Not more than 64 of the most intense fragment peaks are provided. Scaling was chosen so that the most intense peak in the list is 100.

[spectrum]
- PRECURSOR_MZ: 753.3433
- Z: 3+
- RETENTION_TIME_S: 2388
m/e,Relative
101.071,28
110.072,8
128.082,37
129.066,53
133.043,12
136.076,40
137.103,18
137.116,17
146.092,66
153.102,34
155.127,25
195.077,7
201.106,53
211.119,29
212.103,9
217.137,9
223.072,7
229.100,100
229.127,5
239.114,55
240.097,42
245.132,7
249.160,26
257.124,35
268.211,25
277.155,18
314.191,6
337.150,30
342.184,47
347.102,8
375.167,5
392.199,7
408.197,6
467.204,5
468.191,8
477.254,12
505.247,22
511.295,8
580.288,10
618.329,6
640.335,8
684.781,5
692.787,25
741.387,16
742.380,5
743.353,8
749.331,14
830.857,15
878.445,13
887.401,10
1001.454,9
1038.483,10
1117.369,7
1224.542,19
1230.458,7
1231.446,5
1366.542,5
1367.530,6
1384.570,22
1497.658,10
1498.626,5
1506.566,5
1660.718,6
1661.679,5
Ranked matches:
* QQPMIYIC(+57.02)GEC(+57.02)HTENEIK(+8.01), probability 0.99
Chemical formula: C88[13C]6H148N24[15N]2O32S3
Theoretical neutral mass: 2257.0057 Da
Error: +1.0 ppm
Intensity explained: 71%
Backbone bonds with an ion: 13 of 17
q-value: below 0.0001
Peak assignments: a1 101.071, imm. H 110.072, imm. C(cam) 133.043, imm. Y 136.076, y1-H2O 137.116, y1 155.127, int PM-CO 201.106, int MI-CO 217.137, int PM 229.100, a2 229.127, b2-H2O 239.114, b2-NH3 240.097, int MI 245.132, int IY-CO 249.160, b2 257.124, y2 268.211, int IY 277.155, b3-NH3 337.150, int PMI 342.184, int C(+57.02)GE 347.102, int MIY 408.197, b4-H2O 467.204, b4-NH3 468.191, int PMIY 505.247, y4 511.295, b5-H2O 580.288, int PMIYI 618.329, y5 640.335, y11^2 692.787, y6 741.387, b6-H2O 743.353, y12^2 749.331, y13^2 830.857, y7 878.445, y14^2 887.401, y16^2 1001.454, y8 1038.483, y10 1224.542, y11 1384.570, y12 1497.658, y13 1660.718

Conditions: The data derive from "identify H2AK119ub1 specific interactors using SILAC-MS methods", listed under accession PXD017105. Sample organism: Homo sapiens. Sample conditions: strain: HEK293T; material: nuclear extract pull-down; extract: mononucleosome pull-down, in-gel digest; bait: H2AK119ub1 mononucleosome and unmodified H2A mononucleosome mixed. Proteins were subjected to digestion with trypsin. Instrument: Q Exactive (fragmentation by HCD).